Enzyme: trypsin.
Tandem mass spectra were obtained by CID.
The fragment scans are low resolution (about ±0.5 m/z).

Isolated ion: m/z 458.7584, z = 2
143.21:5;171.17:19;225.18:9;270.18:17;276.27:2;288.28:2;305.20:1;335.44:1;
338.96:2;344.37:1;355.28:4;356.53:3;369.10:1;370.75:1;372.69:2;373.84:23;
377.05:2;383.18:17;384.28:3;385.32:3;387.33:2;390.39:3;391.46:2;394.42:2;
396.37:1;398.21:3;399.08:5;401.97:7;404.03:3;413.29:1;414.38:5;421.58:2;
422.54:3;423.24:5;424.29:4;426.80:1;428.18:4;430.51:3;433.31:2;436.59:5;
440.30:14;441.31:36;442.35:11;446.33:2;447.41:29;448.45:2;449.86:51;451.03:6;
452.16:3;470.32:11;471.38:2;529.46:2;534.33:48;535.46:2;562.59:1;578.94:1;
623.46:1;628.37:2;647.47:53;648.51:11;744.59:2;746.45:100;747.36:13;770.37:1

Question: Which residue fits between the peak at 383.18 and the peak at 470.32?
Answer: The gap is 87.14, which matches serine (S), residue mass 87.03.

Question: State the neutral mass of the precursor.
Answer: The neutral mass is 915.502 Da, from (m/z − 1.00728) × 2.

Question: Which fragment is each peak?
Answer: 390.39 = y3 +NEK | 447.41 = y4 +G | 534.33 = y5 +S | 647.47 = y6 +I | 746.45 = y7 +V | 373.84 = y7(2+) | 423.24 = y8(2+) +V | 171.17 = b2 +AV | 270.18 = b3 +V | 383.18 = b4 +I | 470.32 = b5 +S | 143.21 = a2 | 355.28 = a4 | 449.86 = prec-H2O(2+) | 384.28 = b4 iso1 | 448.45 = y4 iso1 | 471.38 = b5 iso1 | 535.46 = y5 iso1 | 648.51 = y6 iso1 | 747.36 = y7 iso1

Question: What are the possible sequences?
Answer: AVVISGNEK
Confidence in the match: 0.99
Competing matches: none found

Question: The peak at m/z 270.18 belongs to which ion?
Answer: The ion at m/z 270.18 is b3, corresponding to the first 3 residues (AVV), charge 1+.

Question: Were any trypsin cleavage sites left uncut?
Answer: Missed cleavages: none.

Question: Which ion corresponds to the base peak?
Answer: At m/z 746.45 the ion is y7, which denotes the last 7 residues (VISGNEK), charge 1+.